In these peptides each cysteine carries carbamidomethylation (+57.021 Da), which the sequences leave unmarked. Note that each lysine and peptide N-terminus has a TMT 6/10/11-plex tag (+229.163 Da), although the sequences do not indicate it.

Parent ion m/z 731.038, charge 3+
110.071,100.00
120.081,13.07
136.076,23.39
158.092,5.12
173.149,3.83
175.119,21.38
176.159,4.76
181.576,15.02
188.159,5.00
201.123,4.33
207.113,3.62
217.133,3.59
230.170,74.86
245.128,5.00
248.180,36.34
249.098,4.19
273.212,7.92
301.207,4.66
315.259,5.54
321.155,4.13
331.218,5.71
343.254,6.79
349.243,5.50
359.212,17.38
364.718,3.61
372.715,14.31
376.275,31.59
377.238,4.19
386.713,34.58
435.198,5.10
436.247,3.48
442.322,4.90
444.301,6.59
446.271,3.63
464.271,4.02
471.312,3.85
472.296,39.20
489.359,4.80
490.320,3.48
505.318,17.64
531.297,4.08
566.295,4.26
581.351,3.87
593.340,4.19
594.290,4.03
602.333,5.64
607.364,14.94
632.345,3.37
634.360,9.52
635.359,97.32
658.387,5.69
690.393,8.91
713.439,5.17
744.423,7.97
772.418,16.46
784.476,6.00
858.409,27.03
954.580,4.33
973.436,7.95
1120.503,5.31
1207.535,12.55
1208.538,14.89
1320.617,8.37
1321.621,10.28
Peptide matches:
1. ELYHVISFDGSYVNYR (firm, 99%)
Elemental formula: C99[13C]4H148N23[15N]O29
Calculated mass: 2190.0949 Da
Source protein: DNA-directed RNA polymerase II subunit RPB1 (Polr2a, P08775)
Residues whose order the peaks leave open: G10-Y15
Assignments:
175.12 y1 +R
858.41 y7
973.44 y8 +D
1120.50 y9 +F
1207.54 y10 +S
1320.62 y11 +I
359.21 b1 +E
472.30 b2 +L
635.36 b3 +Y
772.42 b4 +H
386.71 b4^2+
436.25 b5^2+ +V
158.09 y1-NH3
321.16 y2-NH3
435.20 y3-NH3
331.22 a1
444.30 a2
607.36 a3
744.42 a4
201.12 internal IS
110.07 H immonium
120.08 F immonium
136.08 Y immonium
230.17 whole tag
1208.54 y10 isotope
1321.62 y11 isotope

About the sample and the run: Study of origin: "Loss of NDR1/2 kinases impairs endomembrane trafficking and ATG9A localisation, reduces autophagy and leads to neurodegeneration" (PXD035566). Sample from Mus musculus. Recorded for this sample: strain: C57BL/6J background; material: hippocampus; time: postnatal day 20; extract: total proteome (phospho-enrichment flow-through), high-pH reversed-phase fraction; tmt mix: 5 control and 5 Ndr1/2 double knockout hippocampi; fraction: high-pH fraction 4. Digestion: trypsin. Recorded with HCD fragmentation (instrument: Orbitrap Eclipse).